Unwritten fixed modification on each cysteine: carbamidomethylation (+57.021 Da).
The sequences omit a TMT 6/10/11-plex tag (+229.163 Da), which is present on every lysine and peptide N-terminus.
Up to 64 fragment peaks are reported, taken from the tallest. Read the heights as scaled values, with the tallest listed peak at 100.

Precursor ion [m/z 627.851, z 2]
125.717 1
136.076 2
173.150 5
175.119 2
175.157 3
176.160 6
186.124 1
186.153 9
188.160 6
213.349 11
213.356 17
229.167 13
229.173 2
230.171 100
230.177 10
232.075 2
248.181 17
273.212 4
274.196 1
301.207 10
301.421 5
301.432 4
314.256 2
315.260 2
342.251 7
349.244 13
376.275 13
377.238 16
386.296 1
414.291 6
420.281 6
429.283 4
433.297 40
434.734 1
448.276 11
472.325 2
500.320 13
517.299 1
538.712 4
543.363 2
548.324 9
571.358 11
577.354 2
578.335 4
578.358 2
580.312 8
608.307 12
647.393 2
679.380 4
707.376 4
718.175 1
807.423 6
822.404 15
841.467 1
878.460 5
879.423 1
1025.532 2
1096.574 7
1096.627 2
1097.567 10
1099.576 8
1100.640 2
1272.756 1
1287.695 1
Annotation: 376.275 = y1; 433.297 = y2; 548.324 = y3; 647.393 = y4; 807.423 = y5; 878.460 = y6; 377.238 = b1; 448.276 = b2; 608.307 = b3; 707.376 = b4; 822.404 = b5; 879.423 = b6; 349.244 = a1; 420.281 = a2; 580.312 = a3; 679.380 = a4; 230.171 = whole tag
Peptide: FACVDGK - 0.99
Backbone bonds with an ion: 6 of 6; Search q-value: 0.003; Precursor neutral mass: 1253.687 Da; Peptide ends: one end was not made by the enzyme

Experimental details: Source species: Mus musculus. Sample details: run type: fraction series; material: hippocampus; time: 12 months of age; extract: RIPA-insoluble fraction (8 M urea, 2% SDS); tmt mix: wild type and N40K transgenic; fraction: 15. Protease used: trypsin. Spectra were acquired by HCD fragmentation; the instrument was Q Exactive HF.